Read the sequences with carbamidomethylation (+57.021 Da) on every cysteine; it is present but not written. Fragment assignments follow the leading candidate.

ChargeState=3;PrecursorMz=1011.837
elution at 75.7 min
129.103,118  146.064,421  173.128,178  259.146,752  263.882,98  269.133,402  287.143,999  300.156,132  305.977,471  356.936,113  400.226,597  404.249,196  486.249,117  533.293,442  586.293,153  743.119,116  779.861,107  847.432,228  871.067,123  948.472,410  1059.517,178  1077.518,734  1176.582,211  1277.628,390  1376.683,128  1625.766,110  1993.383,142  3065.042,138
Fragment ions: 404.249 (y4), 533.293 (y5 +E), 847.432 (y7 +WQ), 948.472 (y8 +T), 1077.518 (y9 +E), 1176.582 (y10 +V), 1277.628 (y11 +T), 1376.683 (y12 +V), 287.143 (b2 +[+42.0106]-ML), 400.226 (b3 +L), 586.293 (b5 +AD), 779.861 (b13²⁺), 129.103 (y1-H2O), 1059.517 (y9-H2O), 269.133 (b2-H2O), 146.064 (a1), 259.146 (a2), 300.156 (LAD internal)
Peptide candidates: {"[+42.0106]-MLLADQGQSWKEEVVTVETWQEGSLK": "40%"}
Observed mass: 3032.489 Da

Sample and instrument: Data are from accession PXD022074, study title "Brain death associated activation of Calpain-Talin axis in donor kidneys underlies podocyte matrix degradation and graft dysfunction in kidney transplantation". Sample organism: Homo sapiens. Experimental condition: run type: fraction series; material: kidney cortex biopsy, pooled; fraction: gel slice 20. Digestion of the proteins employed trypsin. Data were collected on Q Exactive HF.